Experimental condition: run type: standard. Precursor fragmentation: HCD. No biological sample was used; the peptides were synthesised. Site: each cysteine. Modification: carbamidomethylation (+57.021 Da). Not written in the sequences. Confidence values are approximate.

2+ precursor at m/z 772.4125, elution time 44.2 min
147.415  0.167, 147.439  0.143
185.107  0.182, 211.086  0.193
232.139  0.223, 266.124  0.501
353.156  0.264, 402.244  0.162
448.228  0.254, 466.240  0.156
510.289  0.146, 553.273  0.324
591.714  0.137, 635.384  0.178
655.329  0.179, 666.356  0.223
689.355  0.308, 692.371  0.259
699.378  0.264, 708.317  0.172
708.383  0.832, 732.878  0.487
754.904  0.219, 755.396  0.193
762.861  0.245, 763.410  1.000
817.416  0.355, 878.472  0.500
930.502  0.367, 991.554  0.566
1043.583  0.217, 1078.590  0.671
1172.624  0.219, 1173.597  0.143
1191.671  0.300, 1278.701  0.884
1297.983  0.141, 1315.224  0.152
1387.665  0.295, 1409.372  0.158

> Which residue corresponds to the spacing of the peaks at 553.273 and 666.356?
Between the peaks lies a gap of 113.083, matching leucine or isoleucine (L/I), for which the residue mass is 113.084.

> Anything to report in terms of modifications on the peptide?
The answer is no.

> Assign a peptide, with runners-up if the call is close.
GAHSLSLNEFTVIR
Certainty: secure, 99%
Lower-ranked matches: nothing close

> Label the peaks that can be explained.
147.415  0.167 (?), 147.439  0.143 (?)
185.107  0.182 (?), 211.086  0.193 (?)
232.139  0.223 (?), 266.124  0.501 (b3)
353.156  0.264 (b4), 402.244  0.162 (?)
448.228  0.254 (b5-H2O), 466.240  0.156 (b5)
510.289  0.146 (?), 553.273  0.324 (b6)
591.714  0.137 (?), 635.384  0.178 (y5)
655.329  0.179 (?), 666.356  0.223 (b7)
689.355  0.308 (?), 692.371  0.259 (?)
699.378  0.264 (y12-H2O^2), 708.317  0.172 (?)
708.383  0.832 (y12^2), 732.878  0.487 (?)
754.904  0.219 (?), 755.396  0.193 (?)
762.861  0.245 (?), 763.410  1.000 (p-H2O^2)
817.416  0.355 (?), 878.472  0.500 (y7)
930.502  0.367 (?), 991.554  0.566 (y8)
1043.583  0.217 (?), 1078.590  0.671 (y9)
1172.624  0.219 (?), 1173.597  0.143 (?)
1191.671  0.300 (y10), 1278.701  0.884 (y11)
1297.983  0.141 (?), 1315.224  0.152 (?)
1387.665  0.295 (?), 1409.372  0.158 (?)

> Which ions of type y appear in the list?
y5, y7, y8, y9, y10, y11 and y12.

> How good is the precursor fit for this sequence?
Expected m/z 772.4150; deviation -3.2 ppm.

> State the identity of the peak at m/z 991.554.
The ion y8 gives the peak at m/z 991.554; it corresponds to the last 8 residues (LNEFTVIR), charge 1+.